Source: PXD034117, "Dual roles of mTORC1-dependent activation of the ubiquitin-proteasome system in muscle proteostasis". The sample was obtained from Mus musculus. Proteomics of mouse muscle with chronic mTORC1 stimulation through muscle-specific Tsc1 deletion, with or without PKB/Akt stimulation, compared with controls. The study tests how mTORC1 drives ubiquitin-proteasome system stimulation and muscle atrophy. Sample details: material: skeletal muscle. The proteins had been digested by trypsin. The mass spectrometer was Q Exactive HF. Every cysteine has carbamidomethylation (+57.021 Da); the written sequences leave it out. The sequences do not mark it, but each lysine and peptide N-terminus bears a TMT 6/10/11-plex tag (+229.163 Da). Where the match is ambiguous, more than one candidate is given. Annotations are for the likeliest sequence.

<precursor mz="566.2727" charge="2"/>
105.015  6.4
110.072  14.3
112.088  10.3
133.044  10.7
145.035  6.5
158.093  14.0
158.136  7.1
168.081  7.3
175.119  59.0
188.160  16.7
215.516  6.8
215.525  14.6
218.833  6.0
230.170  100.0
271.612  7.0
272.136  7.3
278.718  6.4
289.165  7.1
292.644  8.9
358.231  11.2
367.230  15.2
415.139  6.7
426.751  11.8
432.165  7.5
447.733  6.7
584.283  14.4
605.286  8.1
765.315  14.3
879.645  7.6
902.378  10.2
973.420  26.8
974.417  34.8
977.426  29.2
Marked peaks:
175.119	y1
289.165	y2
605.286	y5
765.315	y6
367.230	b1
584.283	b3
158.093	y1-NH3
272.136	y2-NH3
432.165	y3-NH3
110.072	immonium H
112.088	immonium R-NH3
133.044	immonium C(cam)
230.170	intact tag
Leading candidate: HCGVCNR
Probability correct: 0.98
Calculated mass: 1130.5276 Da
Precursor error: +2.8 ppm
Explained intensity: 54%
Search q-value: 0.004
Source protein: Palmitoyltransferase ZDHHC17 (Zdhhc17, Q80TN5)
Protein positions: 452-458
Stretches of unproven order: V4-C5